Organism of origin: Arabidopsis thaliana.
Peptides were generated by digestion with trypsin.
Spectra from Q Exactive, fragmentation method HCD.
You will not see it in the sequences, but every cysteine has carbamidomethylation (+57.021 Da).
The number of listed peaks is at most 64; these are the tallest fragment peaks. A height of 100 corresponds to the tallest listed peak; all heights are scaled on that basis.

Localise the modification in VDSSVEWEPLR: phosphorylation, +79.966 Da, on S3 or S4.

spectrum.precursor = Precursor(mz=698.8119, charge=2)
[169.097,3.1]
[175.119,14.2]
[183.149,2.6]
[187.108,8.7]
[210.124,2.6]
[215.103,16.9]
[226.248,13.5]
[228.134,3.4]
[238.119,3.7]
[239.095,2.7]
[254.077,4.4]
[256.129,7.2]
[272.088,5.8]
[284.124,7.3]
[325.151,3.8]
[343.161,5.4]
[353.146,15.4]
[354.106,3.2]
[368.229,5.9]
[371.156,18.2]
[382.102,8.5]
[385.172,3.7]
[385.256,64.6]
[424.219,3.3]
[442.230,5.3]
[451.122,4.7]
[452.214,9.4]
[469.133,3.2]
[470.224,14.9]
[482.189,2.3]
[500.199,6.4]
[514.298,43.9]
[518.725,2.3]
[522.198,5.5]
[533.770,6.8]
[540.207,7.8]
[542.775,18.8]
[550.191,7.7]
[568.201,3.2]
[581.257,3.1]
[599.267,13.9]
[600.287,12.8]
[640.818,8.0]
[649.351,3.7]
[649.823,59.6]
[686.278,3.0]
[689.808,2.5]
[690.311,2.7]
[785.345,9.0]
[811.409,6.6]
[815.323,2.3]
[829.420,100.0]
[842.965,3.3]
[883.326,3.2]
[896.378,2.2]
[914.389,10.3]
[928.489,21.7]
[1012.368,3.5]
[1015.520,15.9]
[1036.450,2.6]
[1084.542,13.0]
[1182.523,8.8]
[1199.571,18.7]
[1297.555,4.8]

Compatible with b3 at 382.102 and y8 at 1015.520: S3. Not compatible: S4. Position of the modification: S3. Written out: VDS(ph)SVEWEPLR.

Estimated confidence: 0.99
Fragment ions:
  175.12 y1
  187.11 a2
  215.10 b2
  284.12 b3-98
  354.11 a3
  368.23 y3-17
  371.16 b4-98
  382.10 b3
  385.26 y3
  451.12 b4-18
  469.13 b4
  470.22 b5-98
  514.30 y4
  540.21 a5
  542.78 y9-98^2+
  550.19 b5-18
  568.20 b5
  599.27 b6-98
  600.29 y10-98^2+
  649.82 precursor-98^2+
  689.81 precursor-18^2+
  690.31 precursor-18^2+ isotope
  785.35 b7-98
  811.41 y6-18
  829.42 y6
  883.33 b7
  914.39 b8-98
  928.49 y7
  1012.37 b8
  1015.52 y8
  1084.54 y9-98
  1182.52 y9
  1199.57 y10-98
  1297.56 y10